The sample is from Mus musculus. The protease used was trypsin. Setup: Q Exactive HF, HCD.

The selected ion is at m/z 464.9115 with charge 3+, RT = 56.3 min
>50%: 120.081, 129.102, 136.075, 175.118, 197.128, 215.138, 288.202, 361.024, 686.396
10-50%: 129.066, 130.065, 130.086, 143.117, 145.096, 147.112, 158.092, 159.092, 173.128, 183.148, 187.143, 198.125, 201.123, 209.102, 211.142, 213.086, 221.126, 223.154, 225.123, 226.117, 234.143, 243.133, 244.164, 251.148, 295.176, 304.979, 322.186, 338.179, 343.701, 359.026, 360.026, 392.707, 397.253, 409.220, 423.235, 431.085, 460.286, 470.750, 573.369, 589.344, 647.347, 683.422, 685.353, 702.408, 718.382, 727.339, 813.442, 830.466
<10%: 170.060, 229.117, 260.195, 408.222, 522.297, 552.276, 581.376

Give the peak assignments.
147.112 is y1+, 234.143 is y2+, 647.347 is y5+, 392.707 is y6++, 470.750 is y8++, 225.123 is b2+, 129.102 is y1-H2O+, 130.086 is y1-NH3+, 197.128 is a2+, 136.075 is imm(Y)

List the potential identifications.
{"(pyro)-QILDGVHYLHSK": "99%"}